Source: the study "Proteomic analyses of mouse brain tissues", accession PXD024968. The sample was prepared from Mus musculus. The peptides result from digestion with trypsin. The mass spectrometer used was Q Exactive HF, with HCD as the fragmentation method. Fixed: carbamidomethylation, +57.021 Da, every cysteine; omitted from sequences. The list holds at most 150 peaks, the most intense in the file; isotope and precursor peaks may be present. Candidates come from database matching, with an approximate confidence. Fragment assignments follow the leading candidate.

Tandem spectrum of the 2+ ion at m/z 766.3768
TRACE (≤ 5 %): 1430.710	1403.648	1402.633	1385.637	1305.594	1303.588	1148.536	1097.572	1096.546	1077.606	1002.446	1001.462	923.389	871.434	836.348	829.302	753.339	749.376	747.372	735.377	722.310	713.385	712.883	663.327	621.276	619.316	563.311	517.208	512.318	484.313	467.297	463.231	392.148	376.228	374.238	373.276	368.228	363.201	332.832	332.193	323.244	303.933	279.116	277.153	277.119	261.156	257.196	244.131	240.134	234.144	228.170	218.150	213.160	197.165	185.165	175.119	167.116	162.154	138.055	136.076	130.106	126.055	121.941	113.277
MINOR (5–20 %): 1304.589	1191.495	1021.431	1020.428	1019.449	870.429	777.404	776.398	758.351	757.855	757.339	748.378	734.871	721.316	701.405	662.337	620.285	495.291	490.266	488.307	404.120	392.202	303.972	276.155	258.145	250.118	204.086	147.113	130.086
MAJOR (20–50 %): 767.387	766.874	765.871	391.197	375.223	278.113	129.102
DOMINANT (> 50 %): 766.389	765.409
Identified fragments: y1 at 147.113, y2 at 218.150, y3 at 332.193, y4 at 463.231, y6 at 721.316, y7 at 836.348, y9 at 1020.428, y11 at 1191.495, y12 at 1304.589, b2 at 228.170, b5 at 512.318, b13 at 1385.637, y1-H2O at 129.102, y1-NH3 at 130.086, b3-H2O at 323.244, b5-NH3 at 495.291, p-NH3²⁺ at 757.855, y1-H2O isotope at 130.106, p-NH3²⁺ isotope at 758.351, y9 isotope at 1021.431, y12 isotope at 1305.594
Sequence: KVLGNPSN(+0.98)EEMNAK
Estimated confidence: 0.98
Not ruled out: nothing close
Modifications: deamidation on N8; Formula: C63H106N18O24S; Theoretical neutral mass: 1530.7348 Da; Explained intensity: 19%; Protein match: Myosin light chain 1/3, skeletal muscle isoform (Myl1, P05977); Measured neutral mass: 1530.739 Da; Residues whose order the peaks leave open: K1-V2, G4-N5, P6-S7